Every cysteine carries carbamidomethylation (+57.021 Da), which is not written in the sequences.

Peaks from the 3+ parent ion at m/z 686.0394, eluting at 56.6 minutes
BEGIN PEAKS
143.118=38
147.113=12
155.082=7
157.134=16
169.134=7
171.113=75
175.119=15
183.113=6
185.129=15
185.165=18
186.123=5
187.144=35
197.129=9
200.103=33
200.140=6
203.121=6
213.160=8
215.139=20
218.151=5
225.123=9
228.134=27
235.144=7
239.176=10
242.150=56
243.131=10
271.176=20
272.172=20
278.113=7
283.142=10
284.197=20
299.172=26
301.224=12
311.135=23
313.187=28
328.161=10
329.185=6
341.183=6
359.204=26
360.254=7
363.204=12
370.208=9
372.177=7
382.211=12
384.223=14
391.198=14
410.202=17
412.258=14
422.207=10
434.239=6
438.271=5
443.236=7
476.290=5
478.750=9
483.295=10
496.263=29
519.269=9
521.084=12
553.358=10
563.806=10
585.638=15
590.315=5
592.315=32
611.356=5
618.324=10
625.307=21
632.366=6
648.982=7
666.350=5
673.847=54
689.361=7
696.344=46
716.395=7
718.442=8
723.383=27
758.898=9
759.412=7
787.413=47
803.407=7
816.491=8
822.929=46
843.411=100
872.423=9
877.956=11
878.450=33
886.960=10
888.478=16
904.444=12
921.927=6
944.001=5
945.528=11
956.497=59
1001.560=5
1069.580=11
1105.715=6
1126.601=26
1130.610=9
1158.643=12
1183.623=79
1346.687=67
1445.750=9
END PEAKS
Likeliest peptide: VALQAGAVYGGLIFAEHSPR [99%]
Modified residues: none
Error: +3.0 ppm
Explained intensity: 69%
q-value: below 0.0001
From protein: Multifunctional fusion protein (trpCF, A0A6L9JM73)
Protein's organism: Photorhabdus laumondii
Assigned peaks: 143.118: a2, 157.134: internal AL-CO, 171.113: b2, 175.119: y1, 185.129: internal AL, 200.103: internal QA, 228.134: internal GAV, 242.150: internal LQ, 272.172: y2, 278.113: internal YGG, 284.197: b3, 299.172: internal AGAV, 313.187: internal ALQ, 328.161: internal QAGA, 359.204: y3, 370.208: internal LQAG, 384.223: internal ALQA, 391.198: internal GAVY, 412.258: b4, 422.207: y7²⁺, 478.750: y8²⁺, 483.295: b5, 496.263: y4, 563.806: y10²⁺, 592.315: y11²⁺, 611.356: b7, 625.307: y5, 673.847: y12²⁺, 696.344: y6, 723.383: y13²⁺, 758.898: y14²⁺, 759.412: y14²⁺ isotope, 787.413: y15²⁺, 822.929: y16²⁺, 843.411: y7, 877.956: y17-H2O²⁺, 878.450: y17-NH3²⁺, 886.960: y17²⁺, 956.497: y8, 1069.580: y9, 1126.601: y10, 1183.623: y11, 1346.687: y12, 1445.750: y13

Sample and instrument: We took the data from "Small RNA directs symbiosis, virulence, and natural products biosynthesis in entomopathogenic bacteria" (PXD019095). The biological material was derived from Photorhabdus laumondii. The proteins underwent trypsin digestion. MS instrument: Q Exactive.